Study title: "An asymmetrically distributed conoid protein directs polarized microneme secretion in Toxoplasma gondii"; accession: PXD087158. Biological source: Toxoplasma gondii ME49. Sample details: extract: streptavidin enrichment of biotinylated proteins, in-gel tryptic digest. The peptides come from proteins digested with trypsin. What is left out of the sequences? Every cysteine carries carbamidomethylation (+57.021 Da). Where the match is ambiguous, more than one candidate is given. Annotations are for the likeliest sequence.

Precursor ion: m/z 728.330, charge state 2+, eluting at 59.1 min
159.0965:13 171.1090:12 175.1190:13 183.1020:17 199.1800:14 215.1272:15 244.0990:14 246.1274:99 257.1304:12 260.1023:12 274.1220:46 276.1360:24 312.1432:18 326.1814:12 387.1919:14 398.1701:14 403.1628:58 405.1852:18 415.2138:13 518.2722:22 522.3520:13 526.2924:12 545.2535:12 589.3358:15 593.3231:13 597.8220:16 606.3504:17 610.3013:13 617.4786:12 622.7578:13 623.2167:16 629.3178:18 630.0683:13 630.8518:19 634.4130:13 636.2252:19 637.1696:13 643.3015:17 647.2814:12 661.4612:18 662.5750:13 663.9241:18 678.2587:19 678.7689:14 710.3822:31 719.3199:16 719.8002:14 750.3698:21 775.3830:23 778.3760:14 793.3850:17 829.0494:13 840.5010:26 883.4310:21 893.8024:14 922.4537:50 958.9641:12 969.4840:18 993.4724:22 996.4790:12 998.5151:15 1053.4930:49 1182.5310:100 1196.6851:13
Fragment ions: 775.38: y6; 922.45: y7 +F; 1053.49: y8 +M; 1182.53: y9 +E; 274.12: b2 +CL; 403.16: b3 +E; 387.19: y3-18; 629.32: y5-18; 246.13: a2; 719.32: prec-18^2
First choice: CLEMFQELEEK, very high, 99%
Cleavages seen: 4 of 10 | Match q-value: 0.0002 | Protein match: Heat shock protein HSP90 (HSP90, A0A125YVB7) | Species: Toxoplasma gondii | Measured neutral mass: 1454.645 Da | Order not shown by the fragments: C1-L2, Q6-K11